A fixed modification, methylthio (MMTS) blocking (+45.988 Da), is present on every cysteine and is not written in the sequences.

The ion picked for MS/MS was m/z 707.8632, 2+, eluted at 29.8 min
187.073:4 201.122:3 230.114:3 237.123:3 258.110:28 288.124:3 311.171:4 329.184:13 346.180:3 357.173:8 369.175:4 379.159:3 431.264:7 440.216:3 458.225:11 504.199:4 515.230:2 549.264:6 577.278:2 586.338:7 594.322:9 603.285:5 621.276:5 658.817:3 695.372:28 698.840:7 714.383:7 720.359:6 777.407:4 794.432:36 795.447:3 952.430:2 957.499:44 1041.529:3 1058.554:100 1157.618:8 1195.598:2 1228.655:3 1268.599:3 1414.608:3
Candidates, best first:
#1 ADAVTYVTYNAVK: almost certain, 99%
PTMs: none; Molecular formula: C64H99N15O21; Precursor error: -1.5 ppm; Backbone bonds with an ion: 9 of 12; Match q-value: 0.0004; Protein: JmjC domain-containing protein (Tb07.29K4.710, Q57VR2); Location: 160-172; Organism: Trypanosoma brucei; Measured neutral mass: 1413.712 Da; Residues whose order the peaks leave open: A1-D2, N10-V12
Matched peaks:
1058.554 y9
957.499 y8
794.432 y7
258.110 b3
695.372 y6
329.184 a4
458.225 b5
594.322 y5
357.173 b4
1157.618 y10
698.840 prec-H2O(2+)
431.264 y4
720.359 b7
603.285 b6-H2O
621.276 b6
187.073 b2
777.407 y7-NH3
440.216 b5-H2O
1041.529 y9-NH3
795.447 y7 iso1
379.159 int TYN
201.122 int VT
1228.655 y11
1268.599 b12
230.114 a3
577.278 y5-NH3

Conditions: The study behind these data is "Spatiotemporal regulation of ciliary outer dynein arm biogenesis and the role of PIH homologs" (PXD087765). The sample was taken from Trypanosoma brucei. Sample conditions: genotype: PIH1D1 RNAi knockdown. Proteolysis: trypsin. The data come from TripleTOF 5600.